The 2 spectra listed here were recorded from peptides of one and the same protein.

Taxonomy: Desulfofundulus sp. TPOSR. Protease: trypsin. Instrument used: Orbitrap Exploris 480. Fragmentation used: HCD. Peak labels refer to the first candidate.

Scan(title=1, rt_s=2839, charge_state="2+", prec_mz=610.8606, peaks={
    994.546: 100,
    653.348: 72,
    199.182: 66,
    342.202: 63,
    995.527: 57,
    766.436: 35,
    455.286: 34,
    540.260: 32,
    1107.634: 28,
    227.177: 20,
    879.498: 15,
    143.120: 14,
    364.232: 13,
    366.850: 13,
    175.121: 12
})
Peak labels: 175.121 y1, 199.182 a2, 227.177 b2, 342.202 b3, 455.286 b4, 540.260 y4, 653.348 y5, 766.436 y6, 994.546 y8, 1107.634 y9
Rank 1: ILDLILYMAR
Chance of being right: 99%

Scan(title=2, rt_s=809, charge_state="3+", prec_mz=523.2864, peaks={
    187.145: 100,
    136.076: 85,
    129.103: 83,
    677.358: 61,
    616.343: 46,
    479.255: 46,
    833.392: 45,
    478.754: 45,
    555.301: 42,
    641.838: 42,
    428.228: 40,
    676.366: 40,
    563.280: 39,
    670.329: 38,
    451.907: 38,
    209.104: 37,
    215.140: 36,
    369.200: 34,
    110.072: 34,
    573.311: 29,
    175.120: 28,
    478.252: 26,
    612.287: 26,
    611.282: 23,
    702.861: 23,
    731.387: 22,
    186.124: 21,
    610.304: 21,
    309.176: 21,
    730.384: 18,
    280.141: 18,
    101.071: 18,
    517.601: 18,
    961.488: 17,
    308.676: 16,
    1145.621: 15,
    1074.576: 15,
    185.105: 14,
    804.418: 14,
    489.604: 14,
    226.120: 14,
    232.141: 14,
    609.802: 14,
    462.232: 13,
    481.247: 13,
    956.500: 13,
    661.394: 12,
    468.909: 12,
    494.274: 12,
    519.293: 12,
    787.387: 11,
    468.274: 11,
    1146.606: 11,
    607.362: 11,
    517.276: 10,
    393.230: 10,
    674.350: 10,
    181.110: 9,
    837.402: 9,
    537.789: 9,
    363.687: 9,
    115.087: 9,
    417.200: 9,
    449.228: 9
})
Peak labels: 110.072 immonium H, 136.076 immonium Y, 175.120 y1, 181.110 internal AH-CO, 185.105 y3²⁺, 187.145 a2, 209.104 internal AH, 215.140 b2, 232.141 y2, 280.141 internal AHA, 369.200 y3, 417.200 y7²⁺, 428.228 y11³⁺, 451.907 y12³⁺, 468.274 y4, 481.247 y8²⁺, 489.604 y13³⁺, 494.274 b5, 517.276 parent-H2O³⁺, 537.789 y9²⁺, 555.301 y5, 573.311 y10²⁺, 607.362 b6, 641.838 y11²⁺, 670.329 y6, 677.358 y12²⁺, 833.392 y7, 961.488 y8, 1074.576 y9, 1145.621 y10
Rank 1: TLAHALKYDSVHGR
Chance of being right: 99%
Another precursor seems to contribute: FGKYDPQNPTKDR, charge 3, m/z 522.60; its peaks: 519.293 y4, 611.282 b5, 616.343 y5, 730.384 y6

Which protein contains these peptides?
Glyceraldehyde-3-phosphate dehydrogenase (SAMN02745219_00590, A0A1M6C463, Desulfofundulus thermosubterraneus).

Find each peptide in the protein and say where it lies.
TLAHALKYDSVHGR (48-61), ILDLILYMAR (331-340).

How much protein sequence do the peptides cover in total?
24 of 343 residues (7%).